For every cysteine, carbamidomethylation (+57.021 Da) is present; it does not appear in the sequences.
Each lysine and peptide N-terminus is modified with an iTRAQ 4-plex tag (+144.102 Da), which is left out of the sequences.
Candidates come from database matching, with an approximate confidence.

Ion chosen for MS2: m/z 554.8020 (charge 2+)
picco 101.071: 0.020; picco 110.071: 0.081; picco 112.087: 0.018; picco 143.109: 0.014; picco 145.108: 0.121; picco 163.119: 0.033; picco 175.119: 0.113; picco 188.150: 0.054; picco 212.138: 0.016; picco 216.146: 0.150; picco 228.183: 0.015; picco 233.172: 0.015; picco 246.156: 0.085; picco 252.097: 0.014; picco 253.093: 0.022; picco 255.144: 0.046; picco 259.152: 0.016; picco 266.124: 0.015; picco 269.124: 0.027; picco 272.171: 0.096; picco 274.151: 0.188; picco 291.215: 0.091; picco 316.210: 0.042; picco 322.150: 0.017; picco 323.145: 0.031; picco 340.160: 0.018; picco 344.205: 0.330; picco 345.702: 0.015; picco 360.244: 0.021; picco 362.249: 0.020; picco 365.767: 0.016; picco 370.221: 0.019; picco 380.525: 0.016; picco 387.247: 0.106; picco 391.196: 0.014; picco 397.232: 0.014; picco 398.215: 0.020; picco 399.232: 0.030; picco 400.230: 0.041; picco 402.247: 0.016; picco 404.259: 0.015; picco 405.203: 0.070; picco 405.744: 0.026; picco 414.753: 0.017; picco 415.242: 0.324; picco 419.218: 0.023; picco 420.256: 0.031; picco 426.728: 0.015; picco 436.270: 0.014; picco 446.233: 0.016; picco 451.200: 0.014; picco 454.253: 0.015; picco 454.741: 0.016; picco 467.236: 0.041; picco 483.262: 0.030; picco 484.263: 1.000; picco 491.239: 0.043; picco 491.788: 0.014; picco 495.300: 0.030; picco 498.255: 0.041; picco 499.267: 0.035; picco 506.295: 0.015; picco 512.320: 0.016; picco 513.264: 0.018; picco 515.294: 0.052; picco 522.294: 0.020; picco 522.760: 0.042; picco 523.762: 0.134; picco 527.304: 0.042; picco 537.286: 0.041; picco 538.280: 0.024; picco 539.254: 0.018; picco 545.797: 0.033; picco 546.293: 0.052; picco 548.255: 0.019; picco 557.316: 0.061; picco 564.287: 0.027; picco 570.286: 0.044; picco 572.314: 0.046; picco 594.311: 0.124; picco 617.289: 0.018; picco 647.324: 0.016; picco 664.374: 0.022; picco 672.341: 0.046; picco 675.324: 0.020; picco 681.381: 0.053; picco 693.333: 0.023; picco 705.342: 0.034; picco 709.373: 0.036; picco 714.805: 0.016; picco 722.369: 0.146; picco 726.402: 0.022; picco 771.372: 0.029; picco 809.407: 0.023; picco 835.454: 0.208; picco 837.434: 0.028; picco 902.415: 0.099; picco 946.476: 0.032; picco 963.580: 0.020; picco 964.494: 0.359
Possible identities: {"EIQGHQPR": 0.99}
Bonds covered: 7 of 7 | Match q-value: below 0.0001 | From protein: Spectrin beta chain, non-erythrocytic 1 (Sptbn1, Q62261) | Protein positions: 1533-1540 | Protein's organism: Mus musculus | Observed mass: 1107.589 Da | Order taken from the database: none
Matched peaks: 835.454 is y7 | 274.151 is b1 | 722.369 is y6 | 594.311 is y5 | 145.108 is whole tag | 175.119 is y1 | 272.171 is y2 | 246.156 is a1 | 110.071 is imm H | 681.381 is a5 | 515.294 is b3 | 546.293 is parent-NH3^2+ | 255.144 is y2-NH3 | 572.314 is b4 | 537.286 is y4 | 400.230 is y3 | 709.373 is b5 | 705.342 is y6-NH3 | 545.797 is parent-H2O^2+ | 323.145 is int QGH | 837.434 is b6 | 419.218 is b6^2+ | 101.071 is imm Q | 112.087 is imm R-NH3

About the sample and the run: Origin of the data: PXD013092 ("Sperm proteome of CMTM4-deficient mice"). The biological source of the sample is Mus musculus. Conditions of this sample: material: sperm; itraq mix: Cmtm4 knockout and wild type. Peptides were produced with trypsin as the protease. The peptides were measured on Q Exactive.